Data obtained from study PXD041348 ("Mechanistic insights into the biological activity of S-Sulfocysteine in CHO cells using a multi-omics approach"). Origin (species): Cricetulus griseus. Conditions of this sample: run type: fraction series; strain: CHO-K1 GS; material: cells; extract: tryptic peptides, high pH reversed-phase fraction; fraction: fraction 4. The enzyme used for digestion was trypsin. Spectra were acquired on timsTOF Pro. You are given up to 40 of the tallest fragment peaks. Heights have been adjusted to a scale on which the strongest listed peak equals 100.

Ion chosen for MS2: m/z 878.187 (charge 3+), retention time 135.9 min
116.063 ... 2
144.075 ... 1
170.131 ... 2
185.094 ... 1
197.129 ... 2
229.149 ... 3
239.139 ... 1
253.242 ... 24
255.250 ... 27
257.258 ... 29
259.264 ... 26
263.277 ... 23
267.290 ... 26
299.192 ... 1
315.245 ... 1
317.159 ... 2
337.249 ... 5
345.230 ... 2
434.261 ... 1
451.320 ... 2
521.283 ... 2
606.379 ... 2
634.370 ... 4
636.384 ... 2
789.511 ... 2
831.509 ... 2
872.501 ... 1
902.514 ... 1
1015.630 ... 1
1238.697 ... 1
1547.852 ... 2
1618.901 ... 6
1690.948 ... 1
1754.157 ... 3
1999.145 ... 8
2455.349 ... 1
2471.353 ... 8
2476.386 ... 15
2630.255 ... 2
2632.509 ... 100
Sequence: (tmtpro)-ESLPVIAAPSMWTRPQIK(tmtpro) (prob. 0.90)
Assigned peaks:
116.063 ... 2 (unknown)
144.075 ... 1 (unknown)
170.131 ... 2 (unknown)
185.094 ... 1 (unknown)
197.129 ... 2 (unknown)
229.149 ... 3 (unknown)
239.139 ... 1 (unknown)
253.242 ... 24 (unknown)
255.250 ... 27 (unknown)
257.258 ... 29 (unknown)
259.264 ... 26 (unknown)
263.277 ... 23 (unknown)
267.290 ... 26 (unknown)
299.192 ... 1 (unknown)
315.245 ... 1 (unknown)
317.159 ... 2 (unknown)
337.249 ... 5 (unknown)
345.230 ... 2 (unknown)
434.261 ... 1 (b1)
451.320 ... 2 (y1)
521.283 ... 2 (b2)
606.379 ... 2 (a3)
634.370 ... 4 (b3)
636.384 ... 2 (unknown)
789.511 ... 2 (y4)
831.509 ... 2 (unknown)
872.501 ... 1 (precursor-NH3³⁺)
902.514 ... 1 (unknown)
1015.630 ... 1 (unknown)
1238.697 ... 1 (unknown)
1547.852 ... 2 (y10)
1618.901 ... 6 (y11)
1690.948 ... 1 (unknown)
1754.157 ... 3 (unknown)
1999.145 ... 8 (y15)
2455.349 ... 1 (unknown)
2471.353 ... 8 (unknown)
2476.386 ... 15 (unknown)
2630.255 ... 2 (unknown)
2632.509 ... 100 (precursor)